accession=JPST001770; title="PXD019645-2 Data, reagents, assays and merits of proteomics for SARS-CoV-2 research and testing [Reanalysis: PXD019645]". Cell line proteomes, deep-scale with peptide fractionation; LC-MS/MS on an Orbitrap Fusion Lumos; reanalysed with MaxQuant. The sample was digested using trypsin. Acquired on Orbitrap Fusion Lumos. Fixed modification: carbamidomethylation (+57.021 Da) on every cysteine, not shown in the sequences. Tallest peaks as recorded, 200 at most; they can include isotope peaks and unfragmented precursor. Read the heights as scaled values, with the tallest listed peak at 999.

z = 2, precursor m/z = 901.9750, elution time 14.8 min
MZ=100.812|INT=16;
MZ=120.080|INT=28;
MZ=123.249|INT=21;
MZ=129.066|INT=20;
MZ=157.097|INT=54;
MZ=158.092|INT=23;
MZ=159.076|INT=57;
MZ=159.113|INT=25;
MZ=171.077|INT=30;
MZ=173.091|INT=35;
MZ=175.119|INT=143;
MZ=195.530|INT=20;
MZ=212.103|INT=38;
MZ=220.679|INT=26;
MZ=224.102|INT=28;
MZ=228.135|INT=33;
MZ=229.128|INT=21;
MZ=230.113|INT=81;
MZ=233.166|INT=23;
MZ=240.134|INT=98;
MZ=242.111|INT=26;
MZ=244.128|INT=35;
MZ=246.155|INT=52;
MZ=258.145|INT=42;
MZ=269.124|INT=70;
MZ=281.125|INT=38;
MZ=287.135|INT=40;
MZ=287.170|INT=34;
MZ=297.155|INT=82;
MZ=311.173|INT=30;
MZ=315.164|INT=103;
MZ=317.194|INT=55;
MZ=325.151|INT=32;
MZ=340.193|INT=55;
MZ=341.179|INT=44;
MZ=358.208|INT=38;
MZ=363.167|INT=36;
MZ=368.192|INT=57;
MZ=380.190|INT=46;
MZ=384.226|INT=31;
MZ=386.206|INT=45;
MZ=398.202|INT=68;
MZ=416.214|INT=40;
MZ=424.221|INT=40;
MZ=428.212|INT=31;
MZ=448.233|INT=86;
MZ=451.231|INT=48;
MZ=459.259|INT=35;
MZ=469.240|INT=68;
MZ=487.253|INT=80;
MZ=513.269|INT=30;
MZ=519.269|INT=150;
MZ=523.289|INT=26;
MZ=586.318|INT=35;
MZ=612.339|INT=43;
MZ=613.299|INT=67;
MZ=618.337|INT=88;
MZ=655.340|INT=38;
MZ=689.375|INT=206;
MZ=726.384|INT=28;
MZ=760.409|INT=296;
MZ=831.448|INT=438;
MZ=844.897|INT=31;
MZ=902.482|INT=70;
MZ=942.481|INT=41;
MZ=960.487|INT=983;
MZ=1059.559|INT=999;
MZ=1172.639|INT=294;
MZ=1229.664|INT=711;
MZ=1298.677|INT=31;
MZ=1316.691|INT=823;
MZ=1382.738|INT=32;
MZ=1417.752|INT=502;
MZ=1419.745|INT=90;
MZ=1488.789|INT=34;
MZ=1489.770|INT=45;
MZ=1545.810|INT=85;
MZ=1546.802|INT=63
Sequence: ASVGATSGLVEAAAVAMAAR
Estimated probability: 99%
Monoisotopic mass: 1801.9356 Da | Explained intensity: 84% | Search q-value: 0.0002
Peak assignments: [(175.119, "y1"), (246.155, "y2"), (317.194, "y3"), (448.233, "y4"), (519.269, "y5"), (618.337, "y6"), (689.375, "y7"), (760.409, "y8"), (831.448, "y9"), (960.487, "y10"), (1059.559, "y11"), (1172.639, "y12"), (1229.664, "y13"), (1316.691, "y14"), (1417.752, "y15"), (1488.789, "y16"), (1545.810, "y17"), (159.076, "b2"), (258.145, "b3"), (315.164, "b4"), (386.206, "b5"), (487.253, "b6"), (158.092, "y1-NH3"), (229.128, "y2-NH3"), (942.481, "y10-H2O"), (1298.677, "y14-H2O"), (240.134, "b3-H2O"), (297.155, "b4-H2O"), (368.192, "b5-H2O"), (469.240, "b6-H2O"), (613.299, "b8-H2O"), (726.384, "b9-H2O"), (287.170, "a4"), (358.208, "a5"), (129.066, "int. GA"), (157.097, "int. VG"), (173.091, "int. AT"), (212.103, "int. GAT-H2O"), (228.135, "int. VGA"), (230.113, "int. GAT"), (244.128, "int. SVG"), (1546.802, "y17 M+1")]